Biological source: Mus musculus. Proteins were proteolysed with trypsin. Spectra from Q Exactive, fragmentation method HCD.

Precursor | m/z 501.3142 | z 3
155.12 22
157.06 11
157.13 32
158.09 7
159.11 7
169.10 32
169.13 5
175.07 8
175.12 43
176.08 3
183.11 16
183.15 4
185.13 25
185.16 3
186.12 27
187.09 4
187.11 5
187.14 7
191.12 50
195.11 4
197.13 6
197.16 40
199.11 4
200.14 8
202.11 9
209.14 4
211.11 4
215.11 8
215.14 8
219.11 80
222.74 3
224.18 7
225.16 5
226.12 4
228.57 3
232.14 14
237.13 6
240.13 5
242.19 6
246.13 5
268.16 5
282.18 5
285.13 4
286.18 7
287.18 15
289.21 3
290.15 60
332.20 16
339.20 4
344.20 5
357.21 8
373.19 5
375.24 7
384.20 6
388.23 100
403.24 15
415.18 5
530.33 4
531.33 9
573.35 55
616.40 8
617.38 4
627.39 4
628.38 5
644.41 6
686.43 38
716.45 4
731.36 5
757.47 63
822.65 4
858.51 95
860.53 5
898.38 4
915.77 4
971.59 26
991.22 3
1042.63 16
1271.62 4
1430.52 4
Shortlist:
#1 KIAFAITAIK(cam)GVGR 0.75
Fragment assignments:
175.12,y1
232.14,y2
388.23,y4
573.35,y5
287.18,y5(2+)
686.43,y6
757.47,y7
858.51,y8
971.59,y9
1042.63,y10
242.19,b2
531.33,b5
644.41,b6
158.09,y1-NH3
215.11,y2-NH3
224.18,b2-H2O
225.16,b2-NH3
627.39,b6-NH3
157.13,internal-IA-CO
185.13,internal-IA
187.14,internal-IT-CO
191.12,internal-AF-CO
197.13,internal-IT-H2O
215.14,internal-IT
219.11,internal-AF
268.16,internal-AIT-H2O
286.18,internal-AIT
290.15,internal-AFA
332.20,internal-IAF
357.21,internal-AITA
403.24,internal-IAFA